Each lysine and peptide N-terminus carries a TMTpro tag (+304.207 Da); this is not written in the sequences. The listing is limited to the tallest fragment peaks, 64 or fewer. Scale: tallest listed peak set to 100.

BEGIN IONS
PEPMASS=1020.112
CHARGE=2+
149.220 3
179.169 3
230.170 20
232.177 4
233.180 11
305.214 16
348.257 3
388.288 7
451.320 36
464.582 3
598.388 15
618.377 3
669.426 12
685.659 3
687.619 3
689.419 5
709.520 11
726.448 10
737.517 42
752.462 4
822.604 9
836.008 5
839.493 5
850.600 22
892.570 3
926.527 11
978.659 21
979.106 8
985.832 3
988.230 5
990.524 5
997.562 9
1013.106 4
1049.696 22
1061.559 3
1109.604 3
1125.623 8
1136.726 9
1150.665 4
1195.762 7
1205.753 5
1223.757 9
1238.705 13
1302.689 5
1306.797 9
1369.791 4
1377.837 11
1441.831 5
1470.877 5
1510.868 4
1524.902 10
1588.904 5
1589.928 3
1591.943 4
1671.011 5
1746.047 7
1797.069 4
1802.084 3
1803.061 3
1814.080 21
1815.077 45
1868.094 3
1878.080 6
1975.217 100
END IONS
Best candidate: KIQASSM(+15.99)AFK - 0.99
Monoisotopic mass: 2038.2067 Da | Intensity explained: 50% | Cleavages seen: 9 of 9 | Species: Mus musculus | Measured neutral mass: 2038.209 Da
Matched peaks: b1 at 737.517 | y1 at 451.320 | b4 at 1049.696 | b2 at 850.600 | b3 at 978.659 | intact tag at 305.214 | y2 at 598.388 | y9-CH4SO at 1238.705 | y3 at 669.426 | b8-CH4SO at 1377.837 | y6-CH4SO at 926.527 | a1 at 709.520 | b9-CH4SO at 1524.902 | y7-CH4SO at 997.562 | b7-CH4SO at 1306.797 | a2 at 822.604 | b5 at 1136.726 | b6 at 1223.757 | y8-CH4SO at 1125.623 | a6 at 1195.762 | b9 at 1588.904 | b8 at 1441.831 | y6 at 990.524 | b6-H2O at 1205.753 | y5-CH4SO at 839.493 | y4-CH4SO at 752.462 | y7 at 1061.559

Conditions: Source species: Mus musculus. The sample: strain: C57BL/6J; genotype: wild type; mixed in run: ages 6, 15, 24 and 30 months. Digest: trypsin. Measurements were performed with Orbitrap Fusion Lumos as the instrument.